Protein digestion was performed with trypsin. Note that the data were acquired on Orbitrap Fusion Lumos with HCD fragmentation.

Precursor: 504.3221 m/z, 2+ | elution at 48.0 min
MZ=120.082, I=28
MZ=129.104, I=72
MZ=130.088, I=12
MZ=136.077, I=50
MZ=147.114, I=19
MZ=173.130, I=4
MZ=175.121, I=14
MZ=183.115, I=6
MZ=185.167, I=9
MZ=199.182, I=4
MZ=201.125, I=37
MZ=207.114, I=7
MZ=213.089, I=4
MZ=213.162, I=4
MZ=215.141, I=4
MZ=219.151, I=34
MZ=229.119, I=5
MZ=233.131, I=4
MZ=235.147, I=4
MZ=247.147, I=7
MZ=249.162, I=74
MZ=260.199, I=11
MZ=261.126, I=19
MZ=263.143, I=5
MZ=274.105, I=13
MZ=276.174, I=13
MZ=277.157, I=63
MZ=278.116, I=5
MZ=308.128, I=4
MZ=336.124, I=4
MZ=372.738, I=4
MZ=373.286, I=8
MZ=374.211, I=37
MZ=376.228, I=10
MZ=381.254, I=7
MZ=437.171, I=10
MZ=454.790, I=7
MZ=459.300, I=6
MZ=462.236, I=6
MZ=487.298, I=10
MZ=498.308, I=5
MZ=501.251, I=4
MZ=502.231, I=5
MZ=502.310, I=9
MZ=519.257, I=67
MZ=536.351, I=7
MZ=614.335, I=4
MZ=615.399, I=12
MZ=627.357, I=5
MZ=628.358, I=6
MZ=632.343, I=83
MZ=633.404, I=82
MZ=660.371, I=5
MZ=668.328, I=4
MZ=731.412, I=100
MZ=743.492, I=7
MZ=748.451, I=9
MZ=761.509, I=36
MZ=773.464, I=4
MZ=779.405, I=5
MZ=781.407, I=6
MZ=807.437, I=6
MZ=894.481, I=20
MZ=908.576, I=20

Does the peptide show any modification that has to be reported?
No, none to report.

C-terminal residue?
Lysine (K)

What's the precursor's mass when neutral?
The m/z less the proton mass (1.00728), all multiplied by 2, is 1006.630 Da.

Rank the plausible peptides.
VFKPYLIK
Certainty: 99%
Also possible: -

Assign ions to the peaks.
y5 633.40 | y1-H2O 129.10 | imm. Y 136.08 | internal PYL 374.21 | y6 761.51 | a2 219.15 | imm. F 120.08 | y7 908.58 | y1 147.11 | y1-NH3 130.09 | y2 260.20 | internal PYLI 487.30 | b6 748.45 | internal KPYL 502.31 | y3 373.29 | y7²⁺ 454.79 | b2 247.15 | y6²⁺ 381.25 | y4 536.35 | y6-NH3²⁺ 372.74

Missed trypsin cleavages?
Missed cleavages: none.

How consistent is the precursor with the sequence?
The computed m/z is 504.3180; the error is therefore +8.0 ppm.